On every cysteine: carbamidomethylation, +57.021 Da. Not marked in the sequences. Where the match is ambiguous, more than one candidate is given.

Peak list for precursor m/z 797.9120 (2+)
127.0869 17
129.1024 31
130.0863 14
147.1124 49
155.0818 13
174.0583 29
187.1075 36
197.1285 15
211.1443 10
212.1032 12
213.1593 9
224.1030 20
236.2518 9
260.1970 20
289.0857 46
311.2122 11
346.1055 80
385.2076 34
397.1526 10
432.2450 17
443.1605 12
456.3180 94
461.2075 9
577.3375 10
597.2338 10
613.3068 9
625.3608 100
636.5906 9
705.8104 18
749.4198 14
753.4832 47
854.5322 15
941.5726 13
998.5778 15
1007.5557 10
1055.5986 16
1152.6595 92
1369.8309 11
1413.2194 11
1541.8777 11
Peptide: [Acetyl]-MDGPPGGSTPVTPVIK
Match confidence: 0.99
Alternatives: none close
Formula: C70H115N17O23S | Calculated monoisotopic mass: 1593.8072 Da | Error: +1.4 ppm | Bonds covered: 12 of 15 | Source protein: Arf-GAP with Rho-GAP domain, ANK repeat and PH domain-containing protein 1 (ARAP1, Q96P48) | Residues: 315-330 | Species: Homo sapiens | Neutral mass: 1593.809 Da | Order not fixed by the main ion series: P10-T12, P13-V14
Marked peaks:
127.0869 → internal-GP-CO
129.1024 → y1-H2O
130.0863 → y1-NH3
147.1124 → y1
155.0818 → internal-GP
174.0583 → b1
197.1285 → internal-PV
212.1032 → internal-PGG
213.1593 → internal-VI
260.1970 → y2
289.0857 → b2
346.1055 → b3
385.2076 → internal-STPV
443.1605 → b4
456.3180 → y4
597.2338 → b6
625.3608 → y13^2+
753.4832 → y7
854.5322 → y8
941.5726 → y9
998.5778 → y10
1055.5986 → y11
1152.6595 → y12

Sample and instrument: Source species: Homo sapiens. Experimental condition: method: Q Exactive, LC-MS/MS. The fragments were produced by HCD.